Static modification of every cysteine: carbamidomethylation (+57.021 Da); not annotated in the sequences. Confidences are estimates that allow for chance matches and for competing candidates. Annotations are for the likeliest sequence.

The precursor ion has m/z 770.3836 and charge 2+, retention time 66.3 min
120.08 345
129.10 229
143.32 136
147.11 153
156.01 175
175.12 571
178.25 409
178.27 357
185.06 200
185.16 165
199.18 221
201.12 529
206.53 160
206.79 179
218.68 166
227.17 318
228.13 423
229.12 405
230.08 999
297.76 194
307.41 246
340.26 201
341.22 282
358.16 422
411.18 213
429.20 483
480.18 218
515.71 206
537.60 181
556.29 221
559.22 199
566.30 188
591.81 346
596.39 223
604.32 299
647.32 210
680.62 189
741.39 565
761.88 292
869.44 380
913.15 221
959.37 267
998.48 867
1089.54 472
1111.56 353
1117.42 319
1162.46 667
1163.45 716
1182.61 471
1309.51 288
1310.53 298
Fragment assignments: 998.48 [y8+] | 175.12 [y1+] | 741.39 [y6+] | 201.12 [a2+] | 429.20 [b4+] | 1182.61 [y10+] | 358.16 [b3+] | 229.12 [b2+] | 869.44 [y7+] | 1111.56 [y9+] | 591.81 [y10++] | 604.32 [y5+] | 761.88 [p-NH3++] | 556.29 [y9++] | 411.18 [b4-H2O+] | 647.32 [y11-H2O++]
Candidate peptides:
1. DLEALEQHMNALR: firm
Modified residues: none
Calculated monoisotopic mass: 1538.7511 Da
Intensity explained: 39%
Bond coverage: 8 of 12
Measured neutral mass: 1538.753 Da

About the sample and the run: Source organism: Mus musculus. 80S monosomes isolated; proteins extracted in urea buffer, trypsin digested, desalted on tC18 Sep-Pak; nanoLC (Easy-nLC 1200, PepMap C18 trap and 25 cm analytical column) coupled to Orbitrap Fusion Lumos. Experimental condition: material: liver; time: adult; extract: 80S ribosome (monosome) proteins. Protease used: trypsin. The peptide ions were fragmented by HCD; the mass spectrometer was Orbitrap Fusion Lumos.